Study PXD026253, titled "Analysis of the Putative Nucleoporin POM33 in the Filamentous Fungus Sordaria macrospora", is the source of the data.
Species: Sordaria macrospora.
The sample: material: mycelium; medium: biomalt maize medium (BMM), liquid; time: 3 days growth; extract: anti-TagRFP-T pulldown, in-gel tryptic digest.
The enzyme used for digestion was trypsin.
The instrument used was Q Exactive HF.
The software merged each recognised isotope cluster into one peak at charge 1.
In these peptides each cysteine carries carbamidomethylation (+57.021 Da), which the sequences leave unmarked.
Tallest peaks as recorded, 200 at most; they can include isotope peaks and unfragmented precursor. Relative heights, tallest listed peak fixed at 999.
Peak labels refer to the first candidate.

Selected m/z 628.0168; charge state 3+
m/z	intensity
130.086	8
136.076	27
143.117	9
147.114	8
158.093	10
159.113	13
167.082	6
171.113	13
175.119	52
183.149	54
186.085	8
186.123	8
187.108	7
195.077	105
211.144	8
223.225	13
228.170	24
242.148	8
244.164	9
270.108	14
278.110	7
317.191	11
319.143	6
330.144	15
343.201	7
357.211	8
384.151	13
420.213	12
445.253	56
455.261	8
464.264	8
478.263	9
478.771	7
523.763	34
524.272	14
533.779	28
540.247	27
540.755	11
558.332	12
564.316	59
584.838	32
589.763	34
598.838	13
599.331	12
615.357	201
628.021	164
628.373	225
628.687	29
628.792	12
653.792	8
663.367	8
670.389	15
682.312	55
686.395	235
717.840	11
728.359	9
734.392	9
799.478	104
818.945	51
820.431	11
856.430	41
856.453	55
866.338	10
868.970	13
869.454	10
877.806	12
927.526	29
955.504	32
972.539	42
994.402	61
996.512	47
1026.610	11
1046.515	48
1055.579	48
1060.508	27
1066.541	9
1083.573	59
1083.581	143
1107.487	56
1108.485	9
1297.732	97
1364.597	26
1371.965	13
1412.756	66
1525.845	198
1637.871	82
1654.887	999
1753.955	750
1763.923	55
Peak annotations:
175.12,y1 +R
317.19,y3 +AA
445.25,y4 +Q
558.33,y5 +I
615.36,y6 +G
686.40,y7 +A
799.48,y8 +I
927.53,y9 +Q
1026.61,y10 +V
1297.73,y12 +RD
1412.76,y13 +D
1525.85,y14 +L
1654.89,y15 +E
1753.96,y16 +V
228.17,b2 +KV
357.21,b3 +E
856.45,b7
478.26,b8^2 +V
1083.58,b9 +Q
598.84,b10^2 +I
818.95,b15^2
158.09,y1-17
1637.87,y15-17
868.97,y16-17^2
211.14,b2-17
420.21,b7-17^2
1066.54,b9-17
533.78,b9-17^2
1055.58,a9
628.02,parent^3
143.12,int(GI-28)
171.11,int(GI)
242.15,int(QI)
Top candidate: KVELDRDVQIAGIQAAR [highly likely, 90%]
Mods: none
Chemical formula: C80H140N26O26
Calculated monoisotopic mass: 1881.0432 Da
Matched intensity: 70%
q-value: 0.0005
Species: Sordaria macrospora
Precursor neutral mass: 1881.029 Da
Order not shown by the fragments: R6-D7